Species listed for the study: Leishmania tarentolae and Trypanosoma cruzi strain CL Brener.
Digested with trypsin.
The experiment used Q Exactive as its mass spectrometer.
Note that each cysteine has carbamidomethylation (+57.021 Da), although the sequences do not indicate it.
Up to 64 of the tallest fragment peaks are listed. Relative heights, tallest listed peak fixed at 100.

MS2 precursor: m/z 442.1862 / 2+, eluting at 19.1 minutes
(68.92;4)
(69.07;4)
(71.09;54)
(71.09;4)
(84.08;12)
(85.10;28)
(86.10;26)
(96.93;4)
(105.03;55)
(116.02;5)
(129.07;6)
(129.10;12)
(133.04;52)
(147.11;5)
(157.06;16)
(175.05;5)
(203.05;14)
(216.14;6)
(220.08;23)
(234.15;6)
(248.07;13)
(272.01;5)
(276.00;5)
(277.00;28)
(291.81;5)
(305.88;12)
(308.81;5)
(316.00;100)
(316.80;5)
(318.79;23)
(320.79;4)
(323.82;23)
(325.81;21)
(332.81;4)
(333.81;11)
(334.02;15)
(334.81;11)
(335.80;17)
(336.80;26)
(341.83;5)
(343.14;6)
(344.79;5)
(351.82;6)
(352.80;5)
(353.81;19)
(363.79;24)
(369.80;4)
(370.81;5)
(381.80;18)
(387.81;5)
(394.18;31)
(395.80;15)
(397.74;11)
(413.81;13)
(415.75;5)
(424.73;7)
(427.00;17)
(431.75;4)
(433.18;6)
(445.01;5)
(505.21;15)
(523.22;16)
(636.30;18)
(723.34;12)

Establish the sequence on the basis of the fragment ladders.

Precursor m/z 442.1862 at 2+ works out to 882.358 Da neutral mass.

y-ion ladder, read starting at the C-terminus, from H2O plus a proton (19.018):
y1 147.11: +128.09 = K
y2 234.15: +87.04 = S
y3 394.18: +160.03 = C(+57.02)
y4 523.22: +129.04 = E
y5 636.30: +113.08 = L/I
y6 723.34: +87.04 = S
Last y ion to whole peptide (MH+): 160.03 = C(+57.02)

Assigned peptide CSLECSK, theoretical mass 882.358 Da. The ladders do not distinguish L from I.

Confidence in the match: firm, 99%
Fragment assignments:
84.08	Imm-K-NH3
86.10	Imm-L/I
129.10	y1-H2O
133.04	a1
147.11	y1
216.14	y2-H2O
220.08	a2
234.15	y2
248.07	b2
343.14	b3-H2O
394.18	y3
433.18	precursor-H2O(2+)
505.21	y4-H2O
523.22	y4
636.30	y5
723.34	y6